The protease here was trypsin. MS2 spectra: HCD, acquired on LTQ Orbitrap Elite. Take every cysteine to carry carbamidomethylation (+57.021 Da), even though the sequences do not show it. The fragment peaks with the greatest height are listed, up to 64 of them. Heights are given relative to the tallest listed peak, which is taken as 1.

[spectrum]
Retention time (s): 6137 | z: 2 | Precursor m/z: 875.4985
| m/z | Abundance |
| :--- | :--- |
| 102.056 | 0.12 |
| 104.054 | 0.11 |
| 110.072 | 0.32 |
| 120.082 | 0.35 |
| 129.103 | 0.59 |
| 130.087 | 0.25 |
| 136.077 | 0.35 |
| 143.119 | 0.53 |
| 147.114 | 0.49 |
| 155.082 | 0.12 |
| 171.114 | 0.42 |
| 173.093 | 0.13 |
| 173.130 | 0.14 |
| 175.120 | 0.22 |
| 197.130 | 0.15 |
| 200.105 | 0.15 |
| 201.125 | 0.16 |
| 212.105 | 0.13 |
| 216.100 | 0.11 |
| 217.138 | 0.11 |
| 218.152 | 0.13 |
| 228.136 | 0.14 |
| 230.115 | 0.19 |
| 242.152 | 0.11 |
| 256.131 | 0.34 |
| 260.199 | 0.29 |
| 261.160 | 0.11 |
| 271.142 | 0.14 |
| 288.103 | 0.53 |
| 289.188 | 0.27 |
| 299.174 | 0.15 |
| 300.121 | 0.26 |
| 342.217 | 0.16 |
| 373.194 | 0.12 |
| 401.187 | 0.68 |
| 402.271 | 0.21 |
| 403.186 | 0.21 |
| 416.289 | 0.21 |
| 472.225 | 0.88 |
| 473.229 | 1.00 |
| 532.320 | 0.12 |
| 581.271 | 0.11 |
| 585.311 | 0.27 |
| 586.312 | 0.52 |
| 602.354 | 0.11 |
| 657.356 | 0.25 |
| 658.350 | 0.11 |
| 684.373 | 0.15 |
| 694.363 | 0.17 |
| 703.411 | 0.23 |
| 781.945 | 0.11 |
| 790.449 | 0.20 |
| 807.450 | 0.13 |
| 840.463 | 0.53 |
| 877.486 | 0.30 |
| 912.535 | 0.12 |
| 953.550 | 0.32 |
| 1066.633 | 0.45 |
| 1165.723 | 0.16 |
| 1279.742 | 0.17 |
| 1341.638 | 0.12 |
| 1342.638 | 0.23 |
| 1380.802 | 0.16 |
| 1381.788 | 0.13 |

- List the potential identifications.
  AVAGATNVLIHTADGVLK (0.99)

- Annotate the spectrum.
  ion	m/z
y1 +K	147.114
y2 +L	260.199
y4 +GV	416.289
y6 +AD	602.354
y8 +HT	840.463
y9 +I	953.550
y10 +L	1066.633
y12 +NV	1279.742
y13 +T	1380.802
y16^2 +AGA	790.449
b2 +AV	171.114
b3 +A	242.152
b4 +G	299.174
b8	684.373
y1-H2O	129.103
y1-NH3	130.087
a2	143.119
internal-AGA	200.105
internal-GAT-H2O	212.105
internal-VAG	228.136
internal-GAT	230.115
immonium H	110.072

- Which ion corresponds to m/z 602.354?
  The annotation at m/z 602.354 is y6, which stands for the last 6 residues (ADGVLK), charge 1+.

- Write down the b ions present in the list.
  b2, b3, b4 and b8.

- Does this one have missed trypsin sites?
  No, none.

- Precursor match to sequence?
  Error in ppm: +2.3 (calculated m/z 875.4965).